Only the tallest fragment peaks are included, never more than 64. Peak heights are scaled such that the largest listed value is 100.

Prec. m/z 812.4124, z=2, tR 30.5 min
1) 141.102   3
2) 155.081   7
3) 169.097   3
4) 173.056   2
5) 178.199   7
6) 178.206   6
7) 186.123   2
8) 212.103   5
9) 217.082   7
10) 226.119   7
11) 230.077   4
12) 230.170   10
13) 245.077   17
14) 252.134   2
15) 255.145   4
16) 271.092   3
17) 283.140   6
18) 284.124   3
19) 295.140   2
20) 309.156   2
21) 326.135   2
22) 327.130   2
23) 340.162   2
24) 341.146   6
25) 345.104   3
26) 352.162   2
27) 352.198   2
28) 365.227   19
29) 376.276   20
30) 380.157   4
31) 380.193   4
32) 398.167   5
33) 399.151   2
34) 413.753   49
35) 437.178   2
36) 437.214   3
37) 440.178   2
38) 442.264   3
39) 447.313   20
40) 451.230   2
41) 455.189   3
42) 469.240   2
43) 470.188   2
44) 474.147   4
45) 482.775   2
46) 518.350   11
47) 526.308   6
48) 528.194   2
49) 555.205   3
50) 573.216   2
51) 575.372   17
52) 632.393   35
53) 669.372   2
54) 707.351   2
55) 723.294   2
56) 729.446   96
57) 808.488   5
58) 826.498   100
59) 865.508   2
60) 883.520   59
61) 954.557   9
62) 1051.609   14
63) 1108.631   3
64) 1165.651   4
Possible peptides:
1) DEVDGGPAGPPGGAAK[TMT6plex] (confidence 99%)
Modifications: a TMT 6/10/11-plex tag on K16
Theoretical neutral mass: 1622.8103 Da
Matched intensity: 76%
Bond coverage: 13 of 15
Protein: Cell cycle control protein 50A (Tmem30a, Q8VEK0)
Observed mass: 1622.810 Da
Order not fixed by the main ion series: D1-E2, V3-D4
Annotation: 141.102 int(PA-CO), 155.081 int(GP), 169.097 int(PA), 173.056 int(DG), 212.103 int(GGP), 217.082 a2, 226.119 int(GPA), 230.077 int(DGG), 230.170 whole tag, 245.077 b2, 252.134 int(GPP), 283.140 int(GGPA), 309.156 int(GPPG), 326.135 b3-H2O, 327.130 int(DGGP), 376.276 y1, 380.193 int(PPGGA), 442.264 y8^2, 447.313 y2, 451.230 int(PPGGAA), 518.350 y3, 526.308 y10^2, 555.205 b6-H2O, 573.216 b6, 575.372 y4, 632.393 y5, 723.294 b8-H2O, 729.446 y6, 826.498 y7, 883.520 y8, 954.557 y9, 1051.609 y10, 1108.631 y11, 1165.651 y12

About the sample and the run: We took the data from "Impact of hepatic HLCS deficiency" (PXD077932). Material from Mus musculus was analysed. The proteins had been digested by trypsin. MS/MS on Orbitrap Fusion Lumos, fragmentation by HCD.